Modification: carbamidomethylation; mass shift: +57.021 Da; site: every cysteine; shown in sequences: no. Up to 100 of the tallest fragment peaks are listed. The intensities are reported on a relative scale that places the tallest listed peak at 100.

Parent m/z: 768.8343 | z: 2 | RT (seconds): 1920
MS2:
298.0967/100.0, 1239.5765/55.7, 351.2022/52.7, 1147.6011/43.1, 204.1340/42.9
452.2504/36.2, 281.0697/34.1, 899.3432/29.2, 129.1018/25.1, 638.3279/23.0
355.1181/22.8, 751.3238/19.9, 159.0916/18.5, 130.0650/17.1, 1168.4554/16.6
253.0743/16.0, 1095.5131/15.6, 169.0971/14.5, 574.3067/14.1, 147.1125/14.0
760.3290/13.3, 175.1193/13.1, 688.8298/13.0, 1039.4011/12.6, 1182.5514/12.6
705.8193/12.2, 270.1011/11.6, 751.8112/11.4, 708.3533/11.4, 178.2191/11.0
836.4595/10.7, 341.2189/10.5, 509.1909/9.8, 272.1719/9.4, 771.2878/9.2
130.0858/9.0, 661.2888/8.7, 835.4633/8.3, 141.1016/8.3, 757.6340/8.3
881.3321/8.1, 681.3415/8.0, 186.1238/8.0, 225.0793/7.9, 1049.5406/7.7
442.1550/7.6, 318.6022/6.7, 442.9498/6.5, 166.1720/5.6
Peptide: CHGSGGSQQWTFGK
Match confidence: 99%
PTMs: only the fixed ones
Calculated mass: 1535.6576 Da
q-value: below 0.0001
Source protein: Polypeptide N-acetylgalactosaminyltransferase 11 (GALNT11, Q8NCW6)
Order not fixed by the main ion series: C1-H2, G5-Q8
Peak labels: 147.1125 (y1), 204.1340 (y2), 351.2022 (y3), 452.2504 (y4), 638.3279 (y5), 1095.5131 (y10), 1182.5514 (y11), 1239.5765 (y12), 298.0967 (b2), 355.1181 (b3), 442.1550 (b4), 771.2878 (b8), 899.3432 (b9), 129.1018 (y1-H2O), 130.0858 (y1-NH3), 186.1238 (y2-H2O), 881.3321 (b9-H2O), 1168.4554 (b11-H2O), 270.1011 (a2), 760.3290 (parent-NH3++), 159.0916 (imm(W))

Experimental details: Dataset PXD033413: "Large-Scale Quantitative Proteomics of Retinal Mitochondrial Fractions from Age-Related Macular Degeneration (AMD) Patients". The sample is from Homo sapiens. Sample conditions: material: retinal pigment epithelium, organelle-enriched fraction; clinical group: early AMD (Minnesota Grading System stage 2). The sample was digested using trypsin. Source instrument: Orbitrap Fusion Lumos.